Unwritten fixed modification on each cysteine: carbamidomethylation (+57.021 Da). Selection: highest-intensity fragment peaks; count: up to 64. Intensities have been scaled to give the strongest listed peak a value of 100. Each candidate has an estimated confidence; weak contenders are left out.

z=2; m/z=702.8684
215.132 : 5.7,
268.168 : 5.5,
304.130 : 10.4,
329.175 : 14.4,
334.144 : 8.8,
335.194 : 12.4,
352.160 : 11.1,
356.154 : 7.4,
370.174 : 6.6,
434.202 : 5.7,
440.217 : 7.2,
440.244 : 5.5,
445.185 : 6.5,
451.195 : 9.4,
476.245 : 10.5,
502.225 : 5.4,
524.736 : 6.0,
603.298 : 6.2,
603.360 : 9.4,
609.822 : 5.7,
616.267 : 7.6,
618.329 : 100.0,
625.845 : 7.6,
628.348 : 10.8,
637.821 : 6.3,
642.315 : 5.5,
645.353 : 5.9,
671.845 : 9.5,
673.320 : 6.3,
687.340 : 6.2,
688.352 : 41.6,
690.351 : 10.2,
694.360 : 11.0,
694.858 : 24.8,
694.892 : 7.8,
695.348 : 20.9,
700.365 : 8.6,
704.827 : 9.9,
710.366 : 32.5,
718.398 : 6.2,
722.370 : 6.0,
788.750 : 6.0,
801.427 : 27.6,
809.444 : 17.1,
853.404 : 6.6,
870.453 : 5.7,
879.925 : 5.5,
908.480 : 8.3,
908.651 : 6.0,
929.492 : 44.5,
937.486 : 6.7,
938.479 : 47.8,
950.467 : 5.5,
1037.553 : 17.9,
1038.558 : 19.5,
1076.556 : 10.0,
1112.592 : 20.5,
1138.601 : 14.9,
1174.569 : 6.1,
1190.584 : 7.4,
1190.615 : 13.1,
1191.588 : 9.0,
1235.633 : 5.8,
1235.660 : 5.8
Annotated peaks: b4 = 476.245 | y6 = 688.352 | prec-NH3++ = 694.360 | b6-NH3 = 700.365 | y7 = 801.427 | y8 = 929.492 | y9 = 1076.556 | y10 = 1190.615
Peptide call: TLNFQISEVEPK (prob. 90%)
Modified residues: none; Chemical formula: C63H101N15O21; Calculated mass: 1403.7296 Da; Mass error: -5.3 ppm; Intensity explained: 20%; Bonds covered: 5 of 11; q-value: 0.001; Neutral mass: 1403.722 Da; Cleavage: one end was not made by the enzyme; Residues the ladder does not order: T1-L2, S7-K12

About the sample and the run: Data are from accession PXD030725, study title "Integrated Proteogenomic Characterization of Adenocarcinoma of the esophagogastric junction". Organism of origin: Homo sapiens. Sample conditions: material: esophagogastric junction tissue. Digest: trypsin. The instrument used was autoflex.